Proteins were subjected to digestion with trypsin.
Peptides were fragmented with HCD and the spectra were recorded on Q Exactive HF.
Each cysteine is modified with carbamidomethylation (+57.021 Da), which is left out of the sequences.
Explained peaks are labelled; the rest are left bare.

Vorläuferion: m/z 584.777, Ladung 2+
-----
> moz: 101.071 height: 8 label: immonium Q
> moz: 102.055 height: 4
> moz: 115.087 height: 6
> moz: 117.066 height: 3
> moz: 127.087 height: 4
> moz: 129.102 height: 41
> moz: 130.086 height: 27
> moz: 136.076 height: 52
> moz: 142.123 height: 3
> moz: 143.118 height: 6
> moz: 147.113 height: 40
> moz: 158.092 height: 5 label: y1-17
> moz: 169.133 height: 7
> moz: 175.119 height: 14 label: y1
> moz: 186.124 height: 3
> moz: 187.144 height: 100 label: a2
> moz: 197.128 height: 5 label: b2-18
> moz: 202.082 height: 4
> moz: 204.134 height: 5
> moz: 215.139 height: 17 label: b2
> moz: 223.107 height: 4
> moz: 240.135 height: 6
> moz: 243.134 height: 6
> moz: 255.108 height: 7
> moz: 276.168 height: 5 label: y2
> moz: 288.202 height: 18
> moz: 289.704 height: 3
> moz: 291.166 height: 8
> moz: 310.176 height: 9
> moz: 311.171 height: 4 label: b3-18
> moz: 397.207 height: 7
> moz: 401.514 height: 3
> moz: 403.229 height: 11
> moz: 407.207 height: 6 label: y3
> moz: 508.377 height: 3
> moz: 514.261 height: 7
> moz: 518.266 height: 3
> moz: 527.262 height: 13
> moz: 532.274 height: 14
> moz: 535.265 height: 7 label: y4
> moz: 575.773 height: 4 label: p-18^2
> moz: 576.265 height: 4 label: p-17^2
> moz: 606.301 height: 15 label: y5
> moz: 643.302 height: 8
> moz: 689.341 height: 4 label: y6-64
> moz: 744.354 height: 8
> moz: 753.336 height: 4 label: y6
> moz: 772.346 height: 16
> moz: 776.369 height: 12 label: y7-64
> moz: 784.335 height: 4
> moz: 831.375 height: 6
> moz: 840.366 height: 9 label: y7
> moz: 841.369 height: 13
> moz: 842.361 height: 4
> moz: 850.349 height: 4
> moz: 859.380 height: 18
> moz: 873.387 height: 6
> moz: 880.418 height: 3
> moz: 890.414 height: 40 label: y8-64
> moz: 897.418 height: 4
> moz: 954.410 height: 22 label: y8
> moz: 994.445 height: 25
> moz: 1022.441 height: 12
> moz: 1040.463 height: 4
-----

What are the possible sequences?
TINSM[+15.9949]AQMTR
Probability: 99%
Another precursor seems to contribute: DRLEEESYK, charge 2, m/z 584.78; its peaks: 147.11: y1; 310.18: y2; 397.21: y3; 514.26: b4; 643.30: b5; 772.35: b6; 784.34: y6; 859.38: b7; 897.42: y7; 1022.44: b8